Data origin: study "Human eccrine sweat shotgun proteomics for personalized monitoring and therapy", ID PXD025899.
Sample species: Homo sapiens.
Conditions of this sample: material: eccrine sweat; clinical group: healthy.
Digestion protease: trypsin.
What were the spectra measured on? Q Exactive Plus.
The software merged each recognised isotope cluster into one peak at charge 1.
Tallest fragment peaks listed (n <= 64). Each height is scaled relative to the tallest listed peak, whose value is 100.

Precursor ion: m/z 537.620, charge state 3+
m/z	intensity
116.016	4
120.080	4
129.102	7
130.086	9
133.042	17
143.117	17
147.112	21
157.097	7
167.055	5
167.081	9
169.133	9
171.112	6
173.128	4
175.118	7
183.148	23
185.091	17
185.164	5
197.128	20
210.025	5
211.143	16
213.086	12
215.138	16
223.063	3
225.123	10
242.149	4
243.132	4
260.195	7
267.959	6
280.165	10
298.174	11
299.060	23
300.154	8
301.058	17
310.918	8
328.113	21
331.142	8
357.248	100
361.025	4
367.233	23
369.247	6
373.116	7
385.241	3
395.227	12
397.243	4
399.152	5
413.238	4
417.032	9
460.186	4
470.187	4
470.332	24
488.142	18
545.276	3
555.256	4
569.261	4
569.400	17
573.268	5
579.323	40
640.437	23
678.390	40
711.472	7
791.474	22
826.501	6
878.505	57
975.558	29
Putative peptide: ELGIC[Carbamidomethyl]PDDAAVIPIK
Posterior probability: 0.99
Modified residues: carbamidomethylation on C5
Elemental formula: C71H119N17O23S
Bonds covered: 12 of 14
Identified fragments:
- y3, 357.248
- y4, 470.332
- y6, 640.437
- y1, 147.112
- internal PDD, 328.113
- internal C[Carbamidomethyl]PDD, 488.142
- y5, 569.400
- imm. C(cam), 133.042
- a2, 215.138
- b4-H2O, 395.227
- b2-H2O, 225.123
- y1-NH3, 130.086
- b3, 300.154
- internal GIC[Carbamidomethyl], 331.142
- y2, 260.195
- internal C[Carbamidomethyl]PD, 373.116
- y7, 711.472
- y1-H2O, 129.102
- y8, 826.501
- internal PDDA, 399.152
- b5, 573.268
- internal AAV, 242.149
- b2, 243.132
- b4, 413.238
- internal PDDAA, 470.187
- b5-H2O, 555.256
- a4, 385.241
- a5, 545.276